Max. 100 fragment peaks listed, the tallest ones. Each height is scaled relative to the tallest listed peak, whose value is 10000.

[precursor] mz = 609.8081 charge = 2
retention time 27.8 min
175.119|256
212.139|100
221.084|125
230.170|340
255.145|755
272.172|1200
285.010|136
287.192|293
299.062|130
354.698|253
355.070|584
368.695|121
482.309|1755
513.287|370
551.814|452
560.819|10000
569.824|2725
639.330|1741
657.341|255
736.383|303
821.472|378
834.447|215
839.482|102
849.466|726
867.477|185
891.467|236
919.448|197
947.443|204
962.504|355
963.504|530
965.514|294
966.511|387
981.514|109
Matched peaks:
- prec-H3PO4 2+, 560.819
- y4, 482.309
- b5-H3PO4, 639.330
- y2, 272.172
- y2-NH3, 255.145
- b7-H3PO4, 849.466
- b3, 513.287
- tag ion, 230.170
- b6-H3PO4, 736.383
- b1, 287.192
- y1, 175.119
- y8-H3PO4, 834.447
- b7, 947.443
- a7, 919.448
Peptide call: [+229.1629]-GPEGS[+79.9663]PLPR (99%)
Modified residues: a TMT 6/10/11-plex tag on the N-terminus and phosphorylation on S5
Chemical formula: C47[13C]4H85N13[15N]O18P
Theoretical neutral mass: 1217.6008 Da
Precursor mass error: +0.7 ppm
Intensity explained: 71%
Backbone bonds with an ion: 5 of 8
Source protein: Transforming, acidic coiled-coil containing protein 2 (Tacc2, E9Q8T1)
Species: Mus musculus
Measured neutral mass: 1217.602 Da

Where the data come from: The sample comes from Mus musculus. Experimental condition: strain: C57BL/6J; material: quadriceps muscle; extract: TiO2 phosphopeptide enrichment (acetyl-lysine flow-through); sex: male; mixed groups: young, aged, aged + Corylin, pooled reference. Peptides were produced with trypsin as the protease. The data come from Orbitrap Fusion Lumos.